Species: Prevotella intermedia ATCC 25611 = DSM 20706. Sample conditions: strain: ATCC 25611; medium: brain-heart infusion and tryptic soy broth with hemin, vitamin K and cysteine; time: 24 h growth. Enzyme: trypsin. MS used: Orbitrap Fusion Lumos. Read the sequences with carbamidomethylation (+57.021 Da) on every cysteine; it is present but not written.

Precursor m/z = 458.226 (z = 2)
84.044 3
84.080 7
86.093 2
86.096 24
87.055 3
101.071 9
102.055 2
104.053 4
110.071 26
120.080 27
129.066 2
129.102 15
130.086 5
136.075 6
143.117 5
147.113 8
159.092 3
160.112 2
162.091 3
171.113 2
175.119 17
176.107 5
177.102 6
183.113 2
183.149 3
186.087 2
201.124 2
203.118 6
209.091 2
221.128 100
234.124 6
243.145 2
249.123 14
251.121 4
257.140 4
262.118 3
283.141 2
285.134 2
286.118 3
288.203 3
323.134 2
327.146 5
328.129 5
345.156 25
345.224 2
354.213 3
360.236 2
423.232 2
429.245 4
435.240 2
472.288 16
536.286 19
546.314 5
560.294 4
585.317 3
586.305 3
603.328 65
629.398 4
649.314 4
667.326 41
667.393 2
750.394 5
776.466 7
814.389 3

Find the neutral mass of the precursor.
914.437 Da, i.e. (m/z − 1.00728) × 2.

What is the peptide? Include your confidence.
TFMTM(+15.99)IR
Match confidence: 0.99
Not ruled out: none close

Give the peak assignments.
175.119	y1 +R
288.203	y2 +I
435.240	y3 +M(+15.99)
536.286	y4 +T
667.326	y5 +M
814.389	y6 +F
249.123	b2 +TF
472.288	y4-CH4SO
603.328	y5-CH4SO
649.314	y5-H2O
750.394	y6-CH4SO
221.128	a2
86.096	immonium L/I
104.053	immonium M
120.080	immonium F